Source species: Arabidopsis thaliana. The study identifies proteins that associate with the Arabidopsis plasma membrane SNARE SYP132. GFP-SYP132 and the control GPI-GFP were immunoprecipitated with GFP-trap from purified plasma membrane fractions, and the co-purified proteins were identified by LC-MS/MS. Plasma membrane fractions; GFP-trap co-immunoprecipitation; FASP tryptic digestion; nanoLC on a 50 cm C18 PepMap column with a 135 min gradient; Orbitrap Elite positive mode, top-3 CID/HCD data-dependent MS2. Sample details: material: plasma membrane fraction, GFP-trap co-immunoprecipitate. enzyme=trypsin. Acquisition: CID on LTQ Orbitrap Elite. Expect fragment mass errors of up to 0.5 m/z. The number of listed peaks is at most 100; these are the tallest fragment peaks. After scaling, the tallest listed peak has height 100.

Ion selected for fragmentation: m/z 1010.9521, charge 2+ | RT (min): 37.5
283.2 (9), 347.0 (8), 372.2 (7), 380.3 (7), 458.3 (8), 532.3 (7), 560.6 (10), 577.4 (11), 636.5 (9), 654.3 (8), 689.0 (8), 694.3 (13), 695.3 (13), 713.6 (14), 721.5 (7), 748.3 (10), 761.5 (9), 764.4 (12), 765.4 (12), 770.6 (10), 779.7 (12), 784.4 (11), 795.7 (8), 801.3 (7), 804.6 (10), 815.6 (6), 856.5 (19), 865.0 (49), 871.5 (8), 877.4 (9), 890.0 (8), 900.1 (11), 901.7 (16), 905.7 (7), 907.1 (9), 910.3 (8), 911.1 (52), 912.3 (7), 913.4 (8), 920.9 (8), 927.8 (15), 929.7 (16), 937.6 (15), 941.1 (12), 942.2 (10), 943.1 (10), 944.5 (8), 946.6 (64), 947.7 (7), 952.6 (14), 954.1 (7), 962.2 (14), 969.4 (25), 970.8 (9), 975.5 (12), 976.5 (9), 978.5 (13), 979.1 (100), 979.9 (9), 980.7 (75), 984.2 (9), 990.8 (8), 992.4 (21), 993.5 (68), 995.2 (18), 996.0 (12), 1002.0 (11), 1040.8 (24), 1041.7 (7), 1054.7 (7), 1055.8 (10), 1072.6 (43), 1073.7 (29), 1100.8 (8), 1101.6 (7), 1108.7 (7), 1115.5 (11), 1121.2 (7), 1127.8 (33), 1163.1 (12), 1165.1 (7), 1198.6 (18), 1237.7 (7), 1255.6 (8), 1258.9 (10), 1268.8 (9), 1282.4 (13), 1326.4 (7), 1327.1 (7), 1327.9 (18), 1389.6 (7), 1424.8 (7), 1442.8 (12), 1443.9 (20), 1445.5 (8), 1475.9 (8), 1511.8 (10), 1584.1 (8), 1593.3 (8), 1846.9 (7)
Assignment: (pyro)-QQNQGGVAM(ox)GAPAFQGGM(ox)TR
Match probability: 90%
Other possibilities: none in contention
Mods: cyclisation to pyroglutamate on the N-terminus, oxidation on M9 and oxidation on M18; Precursor error: +0.3 ppm; Intensity explained: 16%; Cleavages seen: 7 of 19; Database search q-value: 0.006; Precursor neutral mass: 2019.890 Da; Order not shown by the fragments: Q1-Q4, G10-A11, P12-T19
Fragment matches: y9 = 980.7; y11 = 1108.7; y12 = 1255.6; y14^2 = 713.6; y16^2 = 770.6; b7 = 695.3; b9 = 913.4; b19 = 1846.9; y12-H2O = 1237.7; y19-H2O^2 = 946.6; b8-H2O = 748.3; p-H2O^2 = 1002.0